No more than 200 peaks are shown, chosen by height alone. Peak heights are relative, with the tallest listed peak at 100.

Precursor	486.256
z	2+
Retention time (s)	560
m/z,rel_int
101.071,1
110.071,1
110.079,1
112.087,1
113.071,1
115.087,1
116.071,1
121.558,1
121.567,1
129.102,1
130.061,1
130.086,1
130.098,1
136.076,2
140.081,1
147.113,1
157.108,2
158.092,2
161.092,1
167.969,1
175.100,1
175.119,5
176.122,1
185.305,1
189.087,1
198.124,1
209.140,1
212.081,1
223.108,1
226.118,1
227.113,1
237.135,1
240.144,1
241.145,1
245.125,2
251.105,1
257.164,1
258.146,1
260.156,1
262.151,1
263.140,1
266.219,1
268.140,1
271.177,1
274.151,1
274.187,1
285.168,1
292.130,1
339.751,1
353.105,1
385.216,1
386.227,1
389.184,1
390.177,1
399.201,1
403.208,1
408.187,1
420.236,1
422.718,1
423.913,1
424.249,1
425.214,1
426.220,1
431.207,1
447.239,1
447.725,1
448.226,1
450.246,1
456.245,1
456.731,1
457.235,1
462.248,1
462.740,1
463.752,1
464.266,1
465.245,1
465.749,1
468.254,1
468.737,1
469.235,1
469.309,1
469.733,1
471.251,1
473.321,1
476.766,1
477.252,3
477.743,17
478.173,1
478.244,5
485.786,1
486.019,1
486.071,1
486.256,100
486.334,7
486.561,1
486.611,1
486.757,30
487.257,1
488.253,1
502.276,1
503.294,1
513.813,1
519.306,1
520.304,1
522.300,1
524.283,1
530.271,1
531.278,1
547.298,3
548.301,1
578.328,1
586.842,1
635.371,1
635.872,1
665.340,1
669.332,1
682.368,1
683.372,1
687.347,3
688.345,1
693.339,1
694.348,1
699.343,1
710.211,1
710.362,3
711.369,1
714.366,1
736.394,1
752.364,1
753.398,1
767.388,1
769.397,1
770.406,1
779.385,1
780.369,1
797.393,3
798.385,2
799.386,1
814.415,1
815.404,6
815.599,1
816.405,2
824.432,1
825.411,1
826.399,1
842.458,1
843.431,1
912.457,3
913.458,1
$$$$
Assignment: RQYVYSR
Conf.: 0.99
Mods: none
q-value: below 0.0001
Species: Akkermansia muciniphila
Stretches of unproven order: none
Fragment assignments: 175.119 [y1], 262.151 [y2], 425.214 [y3], 524.283 [y4], 687.347 [y5], 815.404 [y6], 285.168 [b2], 448.226 [b3], 547.298 [b4], 274.151 [b4++], 710.362 [b5], 797.393 [b6], 399.201 [b6++], 157.108 [y1-H2O], 158.092 [y1-NH3], 245.125 [y2-NH3], 408.187 [y3-NH3], 669.332 [y5-H2O], 798.385 [y6-NH3], 268.140 [b2-NH3], 431.207 [b3-NH3], 530.271 [b4-NH3], 693.339 [b5-NH3], 779.385 [b6-H2O], 780.369 [b6-NH3], 420.236 [a3], 519.306 [a4], 682.368 [a5], 769.397 [a6], 477.252 [precursor-H2O++], 477.743 [precursor-NH3++], 486.256 [precursor++], 263.140 [int. YV], 292.130 [int. QY], 101.071 [Q immonium], 112.087 [R-NH3 immonium], 136.076 [Y immonium], 176.122 [y1 M+1], 426.220 [y3 M+1], 478.244 [precursor-NH3++ M+1], 531.278 [b4-NH3 M+1], 548.301 [b4 M+1], 683.372 [a5 M+1], 688.345 [y5 M+1], 694.348 [b5-NH3 M+1], 711.369 [b5 M+1], 770.406 [a6 M+1], 799.386 [y6-NH3 M+1], 816.405 [y6 M+1]

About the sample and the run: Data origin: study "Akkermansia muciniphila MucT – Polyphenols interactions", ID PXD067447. Sample origin: Akkermansia muciniphila ATCC BAA-835. Recorded for this sample: strain: MucT (ATCC BAA-835); material: cells; medium: basal medium; treatment: vehicle control; time: 12 h. Peptides were generated by digestion with trypsin. The instrument was Orbitrap Exploris 480, and the fragmentation method was HCD.